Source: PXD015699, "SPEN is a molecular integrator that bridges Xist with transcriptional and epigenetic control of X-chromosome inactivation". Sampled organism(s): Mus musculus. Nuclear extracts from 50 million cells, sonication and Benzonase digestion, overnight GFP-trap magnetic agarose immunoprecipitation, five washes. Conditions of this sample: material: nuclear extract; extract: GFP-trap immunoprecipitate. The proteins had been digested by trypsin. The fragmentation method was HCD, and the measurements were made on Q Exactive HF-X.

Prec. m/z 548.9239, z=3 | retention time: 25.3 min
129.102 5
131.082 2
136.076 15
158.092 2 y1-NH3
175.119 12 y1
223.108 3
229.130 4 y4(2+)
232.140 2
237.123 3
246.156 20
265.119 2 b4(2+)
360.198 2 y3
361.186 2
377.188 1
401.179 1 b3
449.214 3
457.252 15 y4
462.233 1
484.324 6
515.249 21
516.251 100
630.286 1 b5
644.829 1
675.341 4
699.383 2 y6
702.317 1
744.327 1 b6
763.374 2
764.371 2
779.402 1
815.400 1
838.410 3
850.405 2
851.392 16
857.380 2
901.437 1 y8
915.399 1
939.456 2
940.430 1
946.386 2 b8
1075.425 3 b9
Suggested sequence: REDQTNSDELPGQR
Reliability: 0.99
Mods: none
Elemental formula: C64H105N23O28
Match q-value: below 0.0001
Protein match: Surfeit locus protein 2 (Surf2, P09926)
Residues: 135-148
Precursor neutral mass: 1643.750 Da
Residues the ladder does not order: R1-D3, S7-D8, G12-Q13